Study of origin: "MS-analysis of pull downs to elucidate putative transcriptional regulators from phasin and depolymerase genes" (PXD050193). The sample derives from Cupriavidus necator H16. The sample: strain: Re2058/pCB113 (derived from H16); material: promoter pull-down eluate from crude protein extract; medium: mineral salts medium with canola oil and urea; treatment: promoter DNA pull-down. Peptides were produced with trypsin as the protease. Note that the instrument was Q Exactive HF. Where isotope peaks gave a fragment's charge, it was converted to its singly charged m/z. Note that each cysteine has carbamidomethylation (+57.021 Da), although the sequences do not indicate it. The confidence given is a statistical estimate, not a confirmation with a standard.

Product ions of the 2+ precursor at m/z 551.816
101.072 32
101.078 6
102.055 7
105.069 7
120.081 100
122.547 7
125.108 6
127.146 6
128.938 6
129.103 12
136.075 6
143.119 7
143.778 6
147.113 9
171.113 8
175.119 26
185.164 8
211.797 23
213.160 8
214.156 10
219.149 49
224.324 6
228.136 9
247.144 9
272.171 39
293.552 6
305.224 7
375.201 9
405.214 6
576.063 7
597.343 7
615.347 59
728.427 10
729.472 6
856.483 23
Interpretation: FVQLPLTER (99%)
Modified residues: none
Calculated monoisotopic mass: 1101.6182 Da
Explained intensity: 63%
Bonds covered: 5 of 8
Species: Cupriavidus necator
Stretches of unproven order: F1-V2, P5-L6, T7-E8
Peaks accounted for: 120.081 [Imm-F], 615.347 [y5], 219.149 [a2], 101.072 [Imm-Q], 175.119 [y1], 856.483 [y7], 728.427 [y6], 228.136 [int VQ], 247.144 [b2], 375.201 [b3], 597.343 [y5-H2O], 102.055 [Imm-E], 405.214 [y3]